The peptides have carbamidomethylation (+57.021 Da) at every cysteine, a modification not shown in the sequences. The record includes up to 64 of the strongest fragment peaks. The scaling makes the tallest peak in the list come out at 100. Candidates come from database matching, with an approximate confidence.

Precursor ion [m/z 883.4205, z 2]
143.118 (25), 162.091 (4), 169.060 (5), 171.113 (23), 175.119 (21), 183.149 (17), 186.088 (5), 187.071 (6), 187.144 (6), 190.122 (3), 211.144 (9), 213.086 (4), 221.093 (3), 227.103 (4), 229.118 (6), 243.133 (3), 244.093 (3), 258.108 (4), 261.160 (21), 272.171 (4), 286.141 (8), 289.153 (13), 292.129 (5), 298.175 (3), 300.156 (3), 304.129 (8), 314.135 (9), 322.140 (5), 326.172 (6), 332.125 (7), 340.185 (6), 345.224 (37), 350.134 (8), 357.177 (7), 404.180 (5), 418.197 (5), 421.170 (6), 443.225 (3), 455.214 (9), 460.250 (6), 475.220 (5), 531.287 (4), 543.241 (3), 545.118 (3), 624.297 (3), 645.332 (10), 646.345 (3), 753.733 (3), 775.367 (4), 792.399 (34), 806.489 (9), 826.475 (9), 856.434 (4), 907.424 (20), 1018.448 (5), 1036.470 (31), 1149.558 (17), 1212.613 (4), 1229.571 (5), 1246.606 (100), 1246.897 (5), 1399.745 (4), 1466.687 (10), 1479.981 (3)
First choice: AVEGYPLEDFNADAVR, 99%
Elemental formula: C78H116N20O27 | Intensity explained: 72% | Backbone bonds with an ion: 13 of 15 | From protein: ATP synthase subunit delta, mitochondrial (MMYC01_207067, A0A175VXY0) | Specificity: one end was not made by the enzyme | Order taken from the database: A1-V2, A14-V15
Peak labels: a(2) = 143.12, int. EG-H2O = 169.06, b(2) = 171.11, y(1) = 175.12, int. PL-CO = 183.15, int. NA = 186.09, int. EG = 187.07, int. PL = 211.14, int. GY = 221.09, int. VE = 229.12, int. LE = 243.13, int. ADA = 258.11, int. VEG = 286.14, b(3) = 300.16, int. EGY-H2O = 332.13, int. PLE = 340.19, y(3) = 345.22, int. EGY = 350.13, b(4) = 357.18, y(4)-NH3 = 443.23, int. PLED = 455.21, y(4) = 460.25, y(5) = 531.29, y(6) = 645.33, y(7)-NH3 = 775.37, y(7) = 792.40, y(8) = 907.42, y(9) = 1036.47, y(10) = 1149.56, y(11)-NH3 = 1229.57, y(11) = 1246.61, y(13) = 1466.69

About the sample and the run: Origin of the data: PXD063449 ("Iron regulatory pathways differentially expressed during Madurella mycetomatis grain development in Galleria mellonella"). Source species: Madurella mycetomatis. The digesting enzyme was trypsin. MS/MS on Q Exactive, fragmentation by HCD.